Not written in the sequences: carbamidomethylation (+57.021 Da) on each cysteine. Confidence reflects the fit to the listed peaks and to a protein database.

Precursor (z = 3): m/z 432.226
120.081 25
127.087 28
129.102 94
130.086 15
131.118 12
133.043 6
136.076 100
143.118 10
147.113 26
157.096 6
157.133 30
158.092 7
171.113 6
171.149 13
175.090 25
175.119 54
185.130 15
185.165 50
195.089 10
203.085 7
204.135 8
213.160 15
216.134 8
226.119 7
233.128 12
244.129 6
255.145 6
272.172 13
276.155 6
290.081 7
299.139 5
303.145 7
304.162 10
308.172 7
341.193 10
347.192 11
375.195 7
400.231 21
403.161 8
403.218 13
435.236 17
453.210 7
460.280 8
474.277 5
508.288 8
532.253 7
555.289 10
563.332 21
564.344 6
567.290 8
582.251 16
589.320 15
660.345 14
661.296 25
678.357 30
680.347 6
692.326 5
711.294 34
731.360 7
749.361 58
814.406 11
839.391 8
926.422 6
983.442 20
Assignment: IVVGSKEEYDR, confident
Modifications: none | Matched intensity: 31% | Neutral mass: 1293.656 Da | Order not fixed by the main ion series: I1-V2, Y9-D10
Fragment assignments: 136.08 is imm. Y | 158.09 is y1-NH3 | 175.12 is y1 | 185.17 is a2 | 213.16 is b2 | 226.12 is int. VGS-H2O | 244.13 is int. VGS | 453.21 is y3 | 582.25 is y4 | 711.29 is y5 | 839.39 is y6 | 926.42 is y7 | 983.44 is y8

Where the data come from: For digestion, trypsin was used. Fragmentation was carried out by HCD, with Q Exactive HF as the instrument.